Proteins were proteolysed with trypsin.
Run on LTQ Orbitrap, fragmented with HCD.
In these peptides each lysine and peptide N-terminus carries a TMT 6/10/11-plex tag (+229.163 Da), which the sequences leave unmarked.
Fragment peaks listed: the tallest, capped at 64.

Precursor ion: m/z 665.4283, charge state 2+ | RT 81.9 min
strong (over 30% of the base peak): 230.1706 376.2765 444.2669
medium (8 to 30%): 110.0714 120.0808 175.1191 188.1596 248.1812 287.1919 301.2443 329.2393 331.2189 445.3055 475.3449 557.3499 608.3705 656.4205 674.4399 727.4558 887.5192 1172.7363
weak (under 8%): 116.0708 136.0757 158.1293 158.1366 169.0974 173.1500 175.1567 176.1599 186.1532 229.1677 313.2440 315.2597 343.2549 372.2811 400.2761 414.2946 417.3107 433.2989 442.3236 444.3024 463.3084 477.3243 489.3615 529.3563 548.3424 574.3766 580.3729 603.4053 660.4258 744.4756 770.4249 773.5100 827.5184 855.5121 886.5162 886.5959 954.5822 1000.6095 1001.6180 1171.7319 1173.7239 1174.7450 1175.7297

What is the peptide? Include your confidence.
1. VDLVAQVK (confidence 99%)

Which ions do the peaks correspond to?
* 376.2765 = y1
* 475.3449 = y2
* 603.4053 = y3
* 674.4399 = y4
* 773.5100 = y5
* 886.5959 = y6
* 1001.6180 = y7
* 329.2393 = b1
* 444.2669 = b2
* 557.3499 = b3
* 656.4205 = b4
* 727.4558 = b5
* 855.5121 = b6
* 954.5822 = b7
* 301.2443 = a1
* 529.3563 = a3
* 827.5184 = a6
* 230.1706 = cleaved tag

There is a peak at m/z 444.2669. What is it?
The peak at m/z 444.2669 is assigned to b2, which represents the first 2 residues (VD), charge 1+.

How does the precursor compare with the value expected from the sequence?
The calculated m/z is 665.4289, so the error is -1.0 ppm.